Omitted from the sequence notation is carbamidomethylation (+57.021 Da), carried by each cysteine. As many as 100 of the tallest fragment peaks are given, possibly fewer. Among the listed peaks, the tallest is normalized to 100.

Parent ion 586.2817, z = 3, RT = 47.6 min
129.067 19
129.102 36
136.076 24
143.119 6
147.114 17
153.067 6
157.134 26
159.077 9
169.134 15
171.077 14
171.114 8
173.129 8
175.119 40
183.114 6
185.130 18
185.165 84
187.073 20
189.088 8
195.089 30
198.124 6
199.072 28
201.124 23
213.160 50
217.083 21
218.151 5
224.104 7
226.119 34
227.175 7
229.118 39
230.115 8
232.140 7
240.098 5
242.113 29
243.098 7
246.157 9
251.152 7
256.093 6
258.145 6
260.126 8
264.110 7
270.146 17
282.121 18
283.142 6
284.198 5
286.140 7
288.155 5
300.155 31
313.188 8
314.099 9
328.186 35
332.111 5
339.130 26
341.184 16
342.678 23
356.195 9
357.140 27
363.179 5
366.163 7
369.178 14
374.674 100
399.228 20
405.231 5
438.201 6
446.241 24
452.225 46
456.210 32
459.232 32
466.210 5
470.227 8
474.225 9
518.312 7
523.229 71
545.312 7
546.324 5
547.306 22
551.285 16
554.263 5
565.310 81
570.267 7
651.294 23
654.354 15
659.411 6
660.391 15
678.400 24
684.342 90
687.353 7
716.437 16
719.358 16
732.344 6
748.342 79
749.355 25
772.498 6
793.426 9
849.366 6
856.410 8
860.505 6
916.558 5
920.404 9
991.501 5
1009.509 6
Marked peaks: 175.119 [y1 +R]; 232.140 [y2 +G]; 466.210 [y4 +SM(ox)]; 523.229 [y5 +G]; 651.294 [y6 +Q]; 748.342 [y7 +P]; 374.674 [y7^2]; 195.089 [b2 +GH]; 282.121 [b3 +S]; 452.225 [b5 +VA]; 565.310 [b6 +L]; 678.400 [b7 +L]; 793.426 [b8 +D]; 1009.509 [b10 +TD]; 459.232 [y5-CH4SO]; 684.342 [y7-CH4SO]; 342.678 [y7-CH4SO^2]; 366.163 [y7-NH3^2]; 264.110 [b3-H2O]; 363.179 [b4-H2O]; 547.306 [b6-H2O]; 660.391 [b7-H2O]; 991.501 [b10-H2O]; 258.145 [internal SVA]; 283.142 [internal PQG]; 284.198 [internal VAL]; 314.099 [internal DTD-H2O]; 332.111 [internal DTD]
Top candidate: GHSVALLDTDPQGSM(ox)GR (confident, 99%)
Modified residues: oxidation on M15
Formula: C71H117N23O27S
Calculated mass: 1755.8210 Da
Mass error: +1.3 ppm
Intensity explained: 41%
Backbone bonds with an ion: 12 of 16
Neutral mass: 1755.823 Da
Order not shown by the fragments: G1-H2, V4-A5, T9-D10, S14-M15

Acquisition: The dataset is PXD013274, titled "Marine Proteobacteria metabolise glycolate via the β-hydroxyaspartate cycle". The sample under study is from Paracoccus denitrificans PD1222. Sample details: strain: PD1222; material: cells; time: mid-exponential phase; extract: SDS lysate, tryptic peptides (SP3). Enzyme used for proteolysis: trypsin. Measurements were performed with Q Exactive as the instrument.